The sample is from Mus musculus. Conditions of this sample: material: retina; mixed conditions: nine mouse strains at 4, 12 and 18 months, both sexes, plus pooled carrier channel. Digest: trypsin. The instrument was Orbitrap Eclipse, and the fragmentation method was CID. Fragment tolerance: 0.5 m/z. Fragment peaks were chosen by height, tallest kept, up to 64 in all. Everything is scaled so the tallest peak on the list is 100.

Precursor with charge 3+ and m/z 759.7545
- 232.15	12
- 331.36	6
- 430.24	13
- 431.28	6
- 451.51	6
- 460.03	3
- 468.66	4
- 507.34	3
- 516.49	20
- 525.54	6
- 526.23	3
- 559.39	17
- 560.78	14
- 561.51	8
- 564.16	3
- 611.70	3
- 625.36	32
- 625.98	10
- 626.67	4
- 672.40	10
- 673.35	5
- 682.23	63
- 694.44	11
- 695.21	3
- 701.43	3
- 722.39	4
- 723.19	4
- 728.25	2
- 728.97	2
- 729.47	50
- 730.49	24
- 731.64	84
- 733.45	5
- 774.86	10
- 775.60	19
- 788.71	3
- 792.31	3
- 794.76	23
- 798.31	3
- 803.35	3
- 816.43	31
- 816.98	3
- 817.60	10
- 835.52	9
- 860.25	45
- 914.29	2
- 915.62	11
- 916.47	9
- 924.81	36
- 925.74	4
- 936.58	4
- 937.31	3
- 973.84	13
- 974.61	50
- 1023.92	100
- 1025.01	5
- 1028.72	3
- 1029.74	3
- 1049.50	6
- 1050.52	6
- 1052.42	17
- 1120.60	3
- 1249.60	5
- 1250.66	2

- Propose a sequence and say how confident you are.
  [+304.2071]-AC[+57.0215]ADITLAELVSGLEVVGR
Assignment confidence: confident, 99%

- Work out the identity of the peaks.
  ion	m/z
b17 2+	1023.92
b11 2+	731.64
b10 2+	682.23
y7	729.47
b14 2+	860.25
b15 2+	924.81
b9 2+	625.36
y8	816.43
y7 isotope	730.49
y5	559.39
b18 2+	1052.42
b8 2+	560.78
y4	430.24
b16 2+	973.84
y2	232.15
a4	694.44
y9 or b15-H2O 2+	915.62
y6	672.40
b12 2+	774.86
b5	835.52
b7	1049.50
y3	331.36
y6 isotope	673.35
b9	1249.60
b6	936.58
b8	1120.60
y10	1028.72
b13 2+	803.35
b9 isotope	1250.66